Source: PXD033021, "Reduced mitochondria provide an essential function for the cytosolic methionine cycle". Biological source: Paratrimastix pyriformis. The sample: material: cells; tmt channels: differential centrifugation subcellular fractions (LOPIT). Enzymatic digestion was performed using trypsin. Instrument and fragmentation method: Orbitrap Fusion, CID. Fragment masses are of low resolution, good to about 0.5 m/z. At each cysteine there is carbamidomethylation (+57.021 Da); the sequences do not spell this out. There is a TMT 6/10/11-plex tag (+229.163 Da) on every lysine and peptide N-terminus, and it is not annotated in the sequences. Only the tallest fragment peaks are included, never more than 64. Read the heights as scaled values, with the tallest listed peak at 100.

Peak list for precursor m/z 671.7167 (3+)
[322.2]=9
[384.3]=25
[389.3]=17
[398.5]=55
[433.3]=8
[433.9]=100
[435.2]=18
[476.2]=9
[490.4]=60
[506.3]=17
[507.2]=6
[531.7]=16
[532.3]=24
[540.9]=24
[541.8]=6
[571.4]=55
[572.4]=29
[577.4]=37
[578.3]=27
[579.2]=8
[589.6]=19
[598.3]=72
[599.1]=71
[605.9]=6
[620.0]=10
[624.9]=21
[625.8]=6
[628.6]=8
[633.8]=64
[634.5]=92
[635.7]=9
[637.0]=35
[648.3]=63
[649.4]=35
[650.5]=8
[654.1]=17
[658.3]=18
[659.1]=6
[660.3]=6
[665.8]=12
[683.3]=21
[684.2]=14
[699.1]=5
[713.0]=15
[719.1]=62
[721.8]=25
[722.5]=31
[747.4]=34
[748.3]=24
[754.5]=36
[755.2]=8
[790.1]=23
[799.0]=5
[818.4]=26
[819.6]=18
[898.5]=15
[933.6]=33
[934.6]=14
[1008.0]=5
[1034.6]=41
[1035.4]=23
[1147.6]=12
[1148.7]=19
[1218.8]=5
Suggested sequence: LLDSHALTDAVAAALFR
Probability correct: 0.99
Calculated monoisotopic mass: 2012.1258 Da | Share of listed intensity explained: 62% | Bond coverage: 13 of 16 | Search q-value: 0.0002 | Stretches of unproven order: L1-D3, F16-R17
Annotated peaks: 322.2 [y2]; 398.5 [b5 2+]; 433.9 [b6 2+]; 435.2 [y3]; 490.4 [b7 2+]; 506.3 [y4]; 507.2 [y4 iso1]; 540.9 [b8 2+]; 571.4 [b3]; 577.4 [y5]; 589.6 [b9-H2O 2+]; 598.3 [b9 2+]; 624.9 [b10-H2O 2+]; 633.8 [b10 2+]; 648.3 [y6]; 658.3 [b4]; 665.8 [prec-H2O 3+]; 683.3 [b11 2+]; 713.0 [y14-H2O 2+]; 719.1 [b12 2+]; 721.8 [y14 2+]; 747.4 [y7]; 754.5 [b13 2+]; 790.1 [b14 2+]; 818.4 [y8]; 933.6 [y9]; 934.6 [y9 iso1]; 1034.6 [y10]; 1035.4 [y10 iso1]; 1147.6 [y11]; 1218.8 [y12]